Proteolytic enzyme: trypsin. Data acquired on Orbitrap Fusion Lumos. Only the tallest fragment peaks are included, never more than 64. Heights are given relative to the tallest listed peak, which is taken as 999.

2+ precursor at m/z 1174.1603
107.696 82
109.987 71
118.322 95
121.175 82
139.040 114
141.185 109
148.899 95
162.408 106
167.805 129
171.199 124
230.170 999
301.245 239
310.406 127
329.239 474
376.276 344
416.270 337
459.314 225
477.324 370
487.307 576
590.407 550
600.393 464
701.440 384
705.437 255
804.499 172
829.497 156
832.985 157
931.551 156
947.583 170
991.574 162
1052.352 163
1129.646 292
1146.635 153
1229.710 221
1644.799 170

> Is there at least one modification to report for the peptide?
Yes, the peptide is modified: a TMT 6/10/11-plex tag on the N-terminus and a TMT 6/10/11-plex tag on K18.

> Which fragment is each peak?
376.28 is y(1) +K[TMT6plex]; 477.32 is y(2) +T; 590.41 is y(3) +L; 705.44 is y(4) +D; 804.50 is y(5) +V; 329.24 is b(1) +[TMT6plex]-V; 416.27 is b(2) +S; 487.31 is b(3) +A; 600.39 is b(4) +L; 701.44 is b(5) +T; 829.50 is b(6) +Q; 1129.65 is b(9) +TQA; 301.25 is a(1); 459.31 is a(3); 230.17 is intact tag

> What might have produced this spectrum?
[TMT6plex]-VSALTQTQAVEGEVDLTK[TMT6plex]
Probability: 0.99
Close rivals: none

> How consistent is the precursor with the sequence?
Referenced to the computed m/z of 1174.1597, the error is +0.5 ppm.

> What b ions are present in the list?
b1, b2, b3, b4, b5, b6 and b9.

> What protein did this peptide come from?
DNA replication licensing factor MCM5 (A0A8C0RE51), residues 730 to 747 (other genes whose proteins hold it: 4).